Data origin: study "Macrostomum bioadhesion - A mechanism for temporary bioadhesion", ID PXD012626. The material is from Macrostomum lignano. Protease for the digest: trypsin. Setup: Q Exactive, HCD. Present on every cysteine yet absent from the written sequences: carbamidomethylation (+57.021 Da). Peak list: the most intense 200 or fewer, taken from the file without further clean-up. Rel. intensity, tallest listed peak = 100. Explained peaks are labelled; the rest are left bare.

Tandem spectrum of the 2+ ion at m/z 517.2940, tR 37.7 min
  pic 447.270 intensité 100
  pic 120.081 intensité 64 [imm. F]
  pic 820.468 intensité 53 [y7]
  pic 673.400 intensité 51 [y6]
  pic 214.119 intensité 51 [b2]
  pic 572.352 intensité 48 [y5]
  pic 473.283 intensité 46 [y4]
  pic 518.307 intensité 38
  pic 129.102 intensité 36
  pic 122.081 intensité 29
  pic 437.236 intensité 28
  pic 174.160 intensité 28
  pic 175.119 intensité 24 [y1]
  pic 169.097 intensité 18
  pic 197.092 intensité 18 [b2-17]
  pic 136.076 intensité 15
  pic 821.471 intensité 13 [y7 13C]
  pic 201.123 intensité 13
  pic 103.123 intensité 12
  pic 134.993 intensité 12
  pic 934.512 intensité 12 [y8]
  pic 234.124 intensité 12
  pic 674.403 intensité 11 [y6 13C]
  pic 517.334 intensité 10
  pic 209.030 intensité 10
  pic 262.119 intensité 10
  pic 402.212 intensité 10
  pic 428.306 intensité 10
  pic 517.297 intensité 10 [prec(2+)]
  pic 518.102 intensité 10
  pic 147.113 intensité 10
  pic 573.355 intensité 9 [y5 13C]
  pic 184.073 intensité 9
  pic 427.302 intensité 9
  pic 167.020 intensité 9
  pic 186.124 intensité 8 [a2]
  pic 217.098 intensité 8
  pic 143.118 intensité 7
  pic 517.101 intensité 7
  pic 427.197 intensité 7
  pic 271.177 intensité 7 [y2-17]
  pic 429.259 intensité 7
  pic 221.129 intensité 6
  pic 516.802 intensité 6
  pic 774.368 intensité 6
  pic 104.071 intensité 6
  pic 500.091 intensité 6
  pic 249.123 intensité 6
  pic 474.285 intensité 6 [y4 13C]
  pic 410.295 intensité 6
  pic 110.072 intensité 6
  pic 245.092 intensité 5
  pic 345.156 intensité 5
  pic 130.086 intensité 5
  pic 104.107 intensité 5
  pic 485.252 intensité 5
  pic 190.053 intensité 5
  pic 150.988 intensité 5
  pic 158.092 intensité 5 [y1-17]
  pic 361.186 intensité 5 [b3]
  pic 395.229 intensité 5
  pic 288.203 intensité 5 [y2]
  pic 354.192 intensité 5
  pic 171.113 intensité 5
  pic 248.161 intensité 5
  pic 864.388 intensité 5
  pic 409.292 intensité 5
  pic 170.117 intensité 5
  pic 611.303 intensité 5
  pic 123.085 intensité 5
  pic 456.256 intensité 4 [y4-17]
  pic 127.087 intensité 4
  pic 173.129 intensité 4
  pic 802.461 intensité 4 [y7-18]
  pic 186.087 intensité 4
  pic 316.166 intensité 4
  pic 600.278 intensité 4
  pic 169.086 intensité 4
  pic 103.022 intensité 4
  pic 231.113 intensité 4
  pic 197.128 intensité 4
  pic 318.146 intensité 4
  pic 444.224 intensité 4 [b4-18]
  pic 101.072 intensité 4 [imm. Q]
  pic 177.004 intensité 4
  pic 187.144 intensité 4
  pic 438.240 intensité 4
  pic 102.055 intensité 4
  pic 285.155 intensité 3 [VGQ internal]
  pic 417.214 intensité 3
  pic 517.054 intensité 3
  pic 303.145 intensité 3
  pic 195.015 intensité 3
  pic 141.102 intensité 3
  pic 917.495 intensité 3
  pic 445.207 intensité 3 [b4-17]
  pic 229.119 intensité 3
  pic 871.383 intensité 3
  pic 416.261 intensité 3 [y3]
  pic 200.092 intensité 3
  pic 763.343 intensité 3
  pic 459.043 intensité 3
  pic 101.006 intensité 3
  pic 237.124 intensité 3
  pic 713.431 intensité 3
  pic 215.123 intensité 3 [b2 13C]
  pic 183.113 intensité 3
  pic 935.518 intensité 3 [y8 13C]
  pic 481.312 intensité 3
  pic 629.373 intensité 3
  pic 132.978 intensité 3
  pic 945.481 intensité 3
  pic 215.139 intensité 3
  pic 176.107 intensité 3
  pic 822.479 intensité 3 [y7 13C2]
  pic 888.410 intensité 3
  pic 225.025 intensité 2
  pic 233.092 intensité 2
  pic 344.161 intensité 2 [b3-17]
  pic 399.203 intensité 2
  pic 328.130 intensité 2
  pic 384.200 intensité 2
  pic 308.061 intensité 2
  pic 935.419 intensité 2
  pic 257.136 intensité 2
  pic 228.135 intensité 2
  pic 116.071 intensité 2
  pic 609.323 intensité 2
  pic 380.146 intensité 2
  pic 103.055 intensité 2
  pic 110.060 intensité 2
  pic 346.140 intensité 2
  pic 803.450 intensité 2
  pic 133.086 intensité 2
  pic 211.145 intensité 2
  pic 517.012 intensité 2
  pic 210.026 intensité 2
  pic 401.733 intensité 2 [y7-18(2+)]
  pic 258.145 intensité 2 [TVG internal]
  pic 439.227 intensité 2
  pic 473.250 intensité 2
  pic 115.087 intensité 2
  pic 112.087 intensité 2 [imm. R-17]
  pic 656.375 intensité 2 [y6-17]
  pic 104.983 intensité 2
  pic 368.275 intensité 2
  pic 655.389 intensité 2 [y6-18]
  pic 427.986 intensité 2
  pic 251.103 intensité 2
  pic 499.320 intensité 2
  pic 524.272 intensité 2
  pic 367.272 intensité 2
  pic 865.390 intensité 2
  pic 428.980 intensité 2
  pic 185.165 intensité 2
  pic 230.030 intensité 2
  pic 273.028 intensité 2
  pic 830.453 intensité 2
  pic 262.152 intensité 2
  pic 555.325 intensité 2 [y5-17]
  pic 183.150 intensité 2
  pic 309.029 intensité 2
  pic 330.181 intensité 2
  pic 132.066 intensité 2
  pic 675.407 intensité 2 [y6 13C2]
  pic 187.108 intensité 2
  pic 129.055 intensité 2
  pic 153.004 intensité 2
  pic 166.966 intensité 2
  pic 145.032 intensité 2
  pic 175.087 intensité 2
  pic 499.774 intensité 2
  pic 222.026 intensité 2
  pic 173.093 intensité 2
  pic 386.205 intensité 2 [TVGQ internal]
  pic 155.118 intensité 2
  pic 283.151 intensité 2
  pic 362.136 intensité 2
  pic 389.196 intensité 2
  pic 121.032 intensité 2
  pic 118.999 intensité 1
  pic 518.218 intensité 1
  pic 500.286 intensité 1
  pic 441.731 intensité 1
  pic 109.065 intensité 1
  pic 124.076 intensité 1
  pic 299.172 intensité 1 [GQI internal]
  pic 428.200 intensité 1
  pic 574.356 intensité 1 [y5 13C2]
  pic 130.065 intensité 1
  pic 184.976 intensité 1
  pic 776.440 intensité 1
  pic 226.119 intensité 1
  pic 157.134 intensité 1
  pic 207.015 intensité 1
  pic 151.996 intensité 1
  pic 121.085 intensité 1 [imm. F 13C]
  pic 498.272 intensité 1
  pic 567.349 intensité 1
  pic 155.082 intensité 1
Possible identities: {"VNFTVGQIR": "confident"}
PTMs: none; Formula: C46H76N14O13; Theoretical neutral mass: 1032.5716 Da; Mass error: +1.8 ppm; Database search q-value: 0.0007; Stretches of unproven order: none